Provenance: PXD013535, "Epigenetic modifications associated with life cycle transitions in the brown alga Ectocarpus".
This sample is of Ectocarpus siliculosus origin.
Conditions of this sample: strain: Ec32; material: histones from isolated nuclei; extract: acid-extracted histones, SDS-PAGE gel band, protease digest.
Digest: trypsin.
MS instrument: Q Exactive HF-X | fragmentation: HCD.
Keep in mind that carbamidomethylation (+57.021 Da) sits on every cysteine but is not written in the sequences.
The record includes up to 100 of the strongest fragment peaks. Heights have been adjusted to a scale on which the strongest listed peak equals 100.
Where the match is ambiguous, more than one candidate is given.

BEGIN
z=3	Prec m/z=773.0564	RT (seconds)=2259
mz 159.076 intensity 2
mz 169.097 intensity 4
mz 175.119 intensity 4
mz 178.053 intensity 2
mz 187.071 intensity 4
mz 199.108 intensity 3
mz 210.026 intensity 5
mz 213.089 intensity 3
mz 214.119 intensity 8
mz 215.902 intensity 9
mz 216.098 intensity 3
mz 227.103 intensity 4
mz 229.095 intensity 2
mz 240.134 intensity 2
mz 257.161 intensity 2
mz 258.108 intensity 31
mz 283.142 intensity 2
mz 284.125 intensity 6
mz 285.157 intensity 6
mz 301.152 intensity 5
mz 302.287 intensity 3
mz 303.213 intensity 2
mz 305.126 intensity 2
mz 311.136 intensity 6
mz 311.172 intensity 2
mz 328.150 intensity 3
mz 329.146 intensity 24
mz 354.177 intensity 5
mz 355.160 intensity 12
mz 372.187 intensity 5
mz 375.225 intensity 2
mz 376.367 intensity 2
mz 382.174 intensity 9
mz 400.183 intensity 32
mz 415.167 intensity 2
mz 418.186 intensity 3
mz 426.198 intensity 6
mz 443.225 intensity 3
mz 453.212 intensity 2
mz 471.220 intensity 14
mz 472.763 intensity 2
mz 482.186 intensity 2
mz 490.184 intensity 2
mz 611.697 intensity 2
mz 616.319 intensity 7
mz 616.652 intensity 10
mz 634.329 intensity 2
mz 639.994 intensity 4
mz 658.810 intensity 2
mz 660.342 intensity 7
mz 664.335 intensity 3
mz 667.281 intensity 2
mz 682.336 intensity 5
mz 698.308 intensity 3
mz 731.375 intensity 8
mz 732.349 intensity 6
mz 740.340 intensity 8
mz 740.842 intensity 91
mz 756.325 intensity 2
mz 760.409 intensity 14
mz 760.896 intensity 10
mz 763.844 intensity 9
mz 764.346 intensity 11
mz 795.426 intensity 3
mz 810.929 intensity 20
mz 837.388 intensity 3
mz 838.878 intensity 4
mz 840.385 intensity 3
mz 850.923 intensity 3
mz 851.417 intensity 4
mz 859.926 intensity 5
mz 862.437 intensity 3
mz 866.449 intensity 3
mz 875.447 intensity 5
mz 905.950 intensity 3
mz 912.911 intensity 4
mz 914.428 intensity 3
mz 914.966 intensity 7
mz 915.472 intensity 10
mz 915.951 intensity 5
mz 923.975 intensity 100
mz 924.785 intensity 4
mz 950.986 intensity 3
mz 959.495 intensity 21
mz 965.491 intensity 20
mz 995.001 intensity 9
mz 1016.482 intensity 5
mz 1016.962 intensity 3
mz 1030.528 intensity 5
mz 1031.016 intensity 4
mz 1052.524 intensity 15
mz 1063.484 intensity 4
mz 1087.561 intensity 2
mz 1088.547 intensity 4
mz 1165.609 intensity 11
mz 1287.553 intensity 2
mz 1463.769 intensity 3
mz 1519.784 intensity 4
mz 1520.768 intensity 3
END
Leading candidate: AADAAAPETGPSLLSPHAGGGGERK
Confidence: confident
Molecular formula: C97H157N31O35
Mass error: +0.7 ppm
Share of listed intensity explained: 57%
Backbone bonds with an ion: 13 of 24
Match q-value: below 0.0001
Protein: Boron transporter 1 (bor1, D7FMX9)
Organism: Ectocarpus siliculosus
Neutral mass: 2316.147 Da
Residues whose order the peaks leave open: A1-D3, G10-L13, P16-H17, G19-E23, R24-K25
Identified fragments: 159.076: internal TG, 169.097: internal AP, 187.071: internal AD, 199.108: internal PE-CO, 214.119: internal AAA, 227.103: internal PE, 229.095: internal GGGG, 240.134: internal AAP, 258.108: b3, 301.152: a4, 303.213: y2, 311.136: b4-H2O, 311.172: internal AAAP, 328.150: internal PET, 329.146: b4, 372.187: a5, 382.174: b5-H2O, 400.183: b5, 443.225: a6, 453.212: b6-H2O, 471.220: b6, 660.342: y7, 731.375: y8, 760.409: y16++, 810.929: y17++, 851.417: y9-NH3, 866.449: y18-H2O++, 875.447: y18++, 905.950: b21-H2O++, 914.966: y19-H2O++, 915.472: y19-H2O++ 13C, 923.975: y19++, 950.986: y20-NH3++, 959.495: y20++, 965.491: y10, 995.001: y21++, 1030.528: y22++, 1052.524: y11, 1165.609: y12, 1519.784: y16